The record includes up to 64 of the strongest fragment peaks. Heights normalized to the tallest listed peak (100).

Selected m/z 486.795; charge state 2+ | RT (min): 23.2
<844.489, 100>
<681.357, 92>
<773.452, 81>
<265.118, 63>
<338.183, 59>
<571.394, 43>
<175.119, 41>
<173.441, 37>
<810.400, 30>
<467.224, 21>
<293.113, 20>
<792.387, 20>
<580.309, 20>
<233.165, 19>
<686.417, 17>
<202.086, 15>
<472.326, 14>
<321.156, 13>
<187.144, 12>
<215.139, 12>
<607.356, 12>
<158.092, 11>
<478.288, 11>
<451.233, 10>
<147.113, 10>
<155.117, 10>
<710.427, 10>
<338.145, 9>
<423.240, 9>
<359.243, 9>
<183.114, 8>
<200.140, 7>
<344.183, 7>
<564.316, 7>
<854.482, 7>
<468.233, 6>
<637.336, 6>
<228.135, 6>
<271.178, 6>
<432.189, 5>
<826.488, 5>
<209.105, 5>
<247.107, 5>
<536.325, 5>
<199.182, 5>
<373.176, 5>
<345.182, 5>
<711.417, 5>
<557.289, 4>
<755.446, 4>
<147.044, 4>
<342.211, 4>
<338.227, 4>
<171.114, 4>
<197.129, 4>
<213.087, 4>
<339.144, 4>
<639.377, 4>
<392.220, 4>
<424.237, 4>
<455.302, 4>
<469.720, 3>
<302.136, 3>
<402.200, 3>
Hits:
1) KASDVLAIR, probability 99%
Formula: C42H77N13O13
Calculated monoisotopic mass: 971.5764 Da
Matched intensity: 38%
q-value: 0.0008
Taxon: Clostridioides difficile
Order taken from the database: A7-I8
Peak annotations: 844.489 is y8, 773.452 is y7, 571.394 is y5, 175.119 is y1, 686.417 is y6, 472.326 is y4, 158.092 is y1-NH3, 478.288 is parent-NH3 2+, 359.243 is y3, 183.114 is b2-NH3, 200.140 is b2, 271.178 is y2-NH3, 826.488 is y8-H2O, 373.176 is int(ASDV), 755.446 is y7-H2O, 342.211 is y3-NH3, 455.302 is y4-NH3, 302.136 is int(SDV), 402.200 is b4

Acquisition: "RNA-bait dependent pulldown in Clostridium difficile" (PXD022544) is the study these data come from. Species sampled: Clostridioides difficile 630. Recorded for this sample: strain: 630; material: cell lysate; extract: RNA-bait pull-down eluate (streptavidin beads). enzyme=trypsin. Peptides were fragmented with HCD and the spectra were recorded on Orbitrap Fusion.